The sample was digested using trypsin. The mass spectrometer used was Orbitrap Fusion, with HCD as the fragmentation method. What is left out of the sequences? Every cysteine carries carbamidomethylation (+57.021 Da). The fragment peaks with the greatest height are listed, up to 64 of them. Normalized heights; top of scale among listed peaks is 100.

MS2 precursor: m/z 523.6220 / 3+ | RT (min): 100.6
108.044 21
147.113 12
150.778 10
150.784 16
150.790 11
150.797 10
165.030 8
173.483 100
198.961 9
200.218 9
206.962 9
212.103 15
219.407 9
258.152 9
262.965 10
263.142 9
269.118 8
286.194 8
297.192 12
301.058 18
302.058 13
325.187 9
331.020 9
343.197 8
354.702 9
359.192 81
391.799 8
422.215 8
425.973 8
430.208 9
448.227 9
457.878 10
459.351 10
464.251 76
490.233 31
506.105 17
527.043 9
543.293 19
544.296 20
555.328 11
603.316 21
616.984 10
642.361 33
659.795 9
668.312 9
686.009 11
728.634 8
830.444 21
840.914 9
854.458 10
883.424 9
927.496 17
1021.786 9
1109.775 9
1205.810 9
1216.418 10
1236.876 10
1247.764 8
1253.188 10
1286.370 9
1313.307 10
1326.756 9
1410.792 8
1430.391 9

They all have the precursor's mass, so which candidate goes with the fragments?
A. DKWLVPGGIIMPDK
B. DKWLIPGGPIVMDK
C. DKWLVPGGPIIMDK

A, peptide DKWLVPGGIIMPDK. Looking at matched b and y ions, we get 10 for A, 3 for B and 7 for C.

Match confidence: 0.99
Fragment matches: 147.113 = y1, 212.103 = PGG internal, 263.142 = b4-18^2, 325.187 = PGGI internal, 359.192 = y3, 430.208 = b3, 464.251 = y9^2, 490.233 = y4, 543.293 = b4, 603.316 = y5, 642.361 = b5, 830.444 = y8, 927.496 = y9